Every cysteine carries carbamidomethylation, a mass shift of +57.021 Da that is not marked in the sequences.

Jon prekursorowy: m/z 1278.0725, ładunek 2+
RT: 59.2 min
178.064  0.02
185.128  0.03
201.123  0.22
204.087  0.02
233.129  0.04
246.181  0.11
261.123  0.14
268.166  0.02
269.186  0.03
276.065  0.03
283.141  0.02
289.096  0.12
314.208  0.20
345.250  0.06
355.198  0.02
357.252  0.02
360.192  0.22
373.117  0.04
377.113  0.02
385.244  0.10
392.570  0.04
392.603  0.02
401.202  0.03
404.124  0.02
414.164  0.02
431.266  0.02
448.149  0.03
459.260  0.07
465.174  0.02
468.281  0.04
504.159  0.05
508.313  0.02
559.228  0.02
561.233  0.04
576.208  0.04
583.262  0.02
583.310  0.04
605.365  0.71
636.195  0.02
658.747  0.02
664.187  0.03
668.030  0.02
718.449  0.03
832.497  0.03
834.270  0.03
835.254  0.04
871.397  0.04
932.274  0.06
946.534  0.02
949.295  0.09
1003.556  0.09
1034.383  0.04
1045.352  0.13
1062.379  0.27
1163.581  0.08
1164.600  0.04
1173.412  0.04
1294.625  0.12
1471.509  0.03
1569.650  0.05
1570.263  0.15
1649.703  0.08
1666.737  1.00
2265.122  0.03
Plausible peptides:
1. SLLATDCQPCDMCGNNLPYVVK (high, 99%)
Modified residues: only the fixed ones
Chemical formula: C106H171N29O36S4
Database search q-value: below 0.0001
Order taken from the database: S1-L2, T5-Q8, P9-D11, V21-K22
Peak annotations: y14 = 1666.74, y5 = 605.37, internal PYV = 360.19, b2 = 201.12, b3 = 314.21, internal PY = 261.12, internal CQ = 289.10, y11 = 1294.63, y2 = 246.18, b4 = 385.24, y9 = 1003.56, y10 = 1163.58, y14-NH3 = 1649.70, internal PYVV = 459.26, y3 = 345.25, internal PCDM = 504.16, b5-H2O = 468.28, b8-H2O = 871.40, internal PY-CO = 233.13, internal PCD = 373.12, b6-H2O = 583.31, internal DC = 276.07, internal ATDC = 448.15, internal LA = 185.13, internal PCDMC = 664.19, internal LATD = 401.20, y6 = 718.45, y7 = 832.50, internal DCQ = 404.12, y8 = 946.53, a4 = 357.25, y4 = 508.31, internal TDC = 377.11

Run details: Sample from Schistosoma mansoni. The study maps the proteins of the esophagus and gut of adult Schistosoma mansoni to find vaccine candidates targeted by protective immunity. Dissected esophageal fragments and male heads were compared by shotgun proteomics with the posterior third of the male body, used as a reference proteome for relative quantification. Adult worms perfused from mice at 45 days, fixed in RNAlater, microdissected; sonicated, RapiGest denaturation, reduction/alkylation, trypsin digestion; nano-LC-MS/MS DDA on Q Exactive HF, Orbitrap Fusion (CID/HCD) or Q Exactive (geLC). Digestion of the proteins employed trypsin.